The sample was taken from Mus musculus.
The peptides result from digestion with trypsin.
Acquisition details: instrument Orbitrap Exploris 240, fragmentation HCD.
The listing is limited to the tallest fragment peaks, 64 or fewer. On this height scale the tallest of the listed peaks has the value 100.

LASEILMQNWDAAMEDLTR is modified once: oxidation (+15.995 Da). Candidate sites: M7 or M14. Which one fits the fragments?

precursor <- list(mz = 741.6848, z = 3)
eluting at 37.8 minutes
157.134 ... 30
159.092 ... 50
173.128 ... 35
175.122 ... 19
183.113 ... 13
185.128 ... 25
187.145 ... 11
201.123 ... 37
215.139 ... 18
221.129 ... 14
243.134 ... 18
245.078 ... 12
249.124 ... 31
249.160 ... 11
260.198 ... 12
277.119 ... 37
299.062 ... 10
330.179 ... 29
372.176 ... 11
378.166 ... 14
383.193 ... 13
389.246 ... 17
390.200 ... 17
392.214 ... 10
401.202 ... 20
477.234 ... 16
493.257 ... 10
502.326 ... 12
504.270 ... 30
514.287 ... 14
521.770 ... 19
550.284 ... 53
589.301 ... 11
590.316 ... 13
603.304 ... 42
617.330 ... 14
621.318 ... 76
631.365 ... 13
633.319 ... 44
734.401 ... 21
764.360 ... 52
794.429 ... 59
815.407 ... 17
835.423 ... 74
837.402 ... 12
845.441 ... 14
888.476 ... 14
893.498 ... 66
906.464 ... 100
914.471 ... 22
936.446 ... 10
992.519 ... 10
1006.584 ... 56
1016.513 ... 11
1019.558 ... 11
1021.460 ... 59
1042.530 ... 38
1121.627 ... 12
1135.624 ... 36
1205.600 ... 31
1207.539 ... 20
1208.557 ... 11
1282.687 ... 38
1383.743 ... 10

The signal assigned to y6 at 764.360, y9 at 1021.460 and y10 at 1207.539 is compatible with M7 and not with M14. Result: site M7, LASEILM(+15.99)QNWDAAMEDLTR.

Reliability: 0.99
Fragment matches: y9 1021.460; y6 764.360; immonium W 159.092; y5 633.319; a2 157.134; b2 185.128; b4 401.202; y10 1207.539; y3 389.246; b5 514.287; b4-H2O 383.193; b9 1016.513
Apparently also in the isolation window: TTSFQHLVQYLATIAGTSGTK/3 at m/z 742.06, with y4 392.214; y6 550.284; y7 621.318; y8 734.401; b7 815.407; b8 914.471; b9 1042.530; b10 1205.600